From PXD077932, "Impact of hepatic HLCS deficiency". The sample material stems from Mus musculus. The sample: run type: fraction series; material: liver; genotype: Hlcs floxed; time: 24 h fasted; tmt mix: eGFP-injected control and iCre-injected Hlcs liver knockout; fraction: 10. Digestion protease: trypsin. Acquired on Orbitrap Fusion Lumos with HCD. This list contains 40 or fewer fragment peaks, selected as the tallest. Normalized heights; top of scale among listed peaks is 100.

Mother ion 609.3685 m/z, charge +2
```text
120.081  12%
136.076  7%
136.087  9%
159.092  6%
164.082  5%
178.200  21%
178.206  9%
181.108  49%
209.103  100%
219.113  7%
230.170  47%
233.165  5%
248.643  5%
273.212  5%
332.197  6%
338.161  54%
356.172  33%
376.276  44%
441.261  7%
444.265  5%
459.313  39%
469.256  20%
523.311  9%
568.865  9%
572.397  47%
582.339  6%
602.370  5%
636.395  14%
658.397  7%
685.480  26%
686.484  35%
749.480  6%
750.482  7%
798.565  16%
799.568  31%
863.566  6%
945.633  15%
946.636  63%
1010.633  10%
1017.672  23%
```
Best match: HAFLILM(+15.99)K(+229.16)
Posterior probability: 99%
Modifications: oxidation on M7 and a TMT 6/10/11-plex tag on K8
Matched intensity: 67%
From protein: Cytochrome P450 2F2 (Cyp2f2, P33267)
Species: Mus musculus
Measured neutral mass: 1216.722 Da
Residues the ladder does not order: H1-A2
Identified fragments: y1 = 376.28; y2 = 523.31; y3 = 636.40; y4 = 749.48; b2 = 209.10; b3 = 356.17; b4 = 469.26; b5 = 582.34; y2-CH4SO = 459.31; y3-CH4SO = 572.40; y4-CH4SO = 685.48; y5-CH4SO = 798.57; y6-CH4SO = 945.63; b3-H2O = 338.16; a2 = 181.11; a4 = 441.26; internal-AF = 219.11; internal-AFL = 332.20; immonium F = 120.08; whole tag = 230.17